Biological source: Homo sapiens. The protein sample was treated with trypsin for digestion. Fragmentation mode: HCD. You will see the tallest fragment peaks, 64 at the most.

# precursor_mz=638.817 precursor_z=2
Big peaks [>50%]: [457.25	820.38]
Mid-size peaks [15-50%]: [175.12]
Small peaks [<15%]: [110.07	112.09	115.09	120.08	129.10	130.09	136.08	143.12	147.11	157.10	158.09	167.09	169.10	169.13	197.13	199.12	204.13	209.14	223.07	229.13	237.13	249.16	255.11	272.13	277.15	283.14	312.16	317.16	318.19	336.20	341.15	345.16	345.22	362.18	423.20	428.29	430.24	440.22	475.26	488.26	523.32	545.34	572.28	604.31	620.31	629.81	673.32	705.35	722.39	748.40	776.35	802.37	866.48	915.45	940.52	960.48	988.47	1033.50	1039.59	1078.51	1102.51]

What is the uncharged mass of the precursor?
Mass (neutral) 1275.619 Da, computed as (m/z − 1.00728) × 2.

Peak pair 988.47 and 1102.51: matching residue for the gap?
gap=114.04; residue=asparagine (N); residue mass=114.04

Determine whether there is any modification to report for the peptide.
Yes, acetylation on the N-terminus.

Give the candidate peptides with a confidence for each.
(+42.01)-RYIETDPANR, probability 0.99

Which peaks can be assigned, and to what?
  175.12 y1
  457.25 y4
  572.28 y5
  673.32 y6
  802.37 y7
  915.45 y8
  1078.51 y9
  199.12 b1
  362.18 b2
  475.26 b3
  604.31 b4
  705.35 b5
  820.38 b6
  988.47 b8
  1102.51 b9
  158.09 y1-NH3
  272.13 y2-NH3
  440.22 y4-NH3
  345.16 b2-NH3
  960.48 a8
  629.81 p-H2O++
  169.10 PA internal
  249.16 YI-CO internal
  277.15 YI internal
  283.14 PAN internal
  112.09 immonium R-NH3
  136.08 immonium Y

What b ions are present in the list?
b1, b2, b3, b4, b5, b6, b8 and b9.